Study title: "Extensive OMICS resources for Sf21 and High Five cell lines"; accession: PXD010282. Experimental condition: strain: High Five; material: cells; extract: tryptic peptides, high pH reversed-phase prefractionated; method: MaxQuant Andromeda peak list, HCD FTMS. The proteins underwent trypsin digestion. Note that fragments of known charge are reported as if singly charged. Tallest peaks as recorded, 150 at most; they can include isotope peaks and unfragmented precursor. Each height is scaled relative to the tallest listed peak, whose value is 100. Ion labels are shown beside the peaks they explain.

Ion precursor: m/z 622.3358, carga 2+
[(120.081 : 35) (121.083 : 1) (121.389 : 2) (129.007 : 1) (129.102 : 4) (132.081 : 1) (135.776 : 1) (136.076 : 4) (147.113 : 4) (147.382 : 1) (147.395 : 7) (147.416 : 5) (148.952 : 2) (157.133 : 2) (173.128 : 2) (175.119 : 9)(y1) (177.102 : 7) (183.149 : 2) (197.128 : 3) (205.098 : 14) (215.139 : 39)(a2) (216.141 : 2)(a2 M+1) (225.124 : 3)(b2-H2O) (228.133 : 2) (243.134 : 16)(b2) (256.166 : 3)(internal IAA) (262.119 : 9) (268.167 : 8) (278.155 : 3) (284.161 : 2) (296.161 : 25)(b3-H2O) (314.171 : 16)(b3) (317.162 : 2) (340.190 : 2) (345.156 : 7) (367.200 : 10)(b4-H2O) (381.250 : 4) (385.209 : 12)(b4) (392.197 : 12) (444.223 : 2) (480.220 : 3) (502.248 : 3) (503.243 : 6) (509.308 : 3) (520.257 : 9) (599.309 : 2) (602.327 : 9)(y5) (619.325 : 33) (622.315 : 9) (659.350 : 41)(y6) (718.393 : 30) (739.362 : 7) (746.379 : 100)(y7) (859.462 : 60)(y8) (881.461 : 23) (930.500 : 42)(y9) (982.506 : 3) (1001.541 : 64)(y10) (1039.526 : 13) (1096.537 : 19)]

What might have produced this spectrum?
EIAALSGGELQR
Confidence in the match: 0.99

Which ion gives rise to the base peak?
m/z 746.379 = y7; the last 7 residues (SGGELQR), charge 1+.

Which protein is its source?
SFRICE_009150 (SFRICE_009150, A0A2H1WUW8, Spodoptera frugiperda), residues 221 to 232 (not unique: other genes encoding it, 2).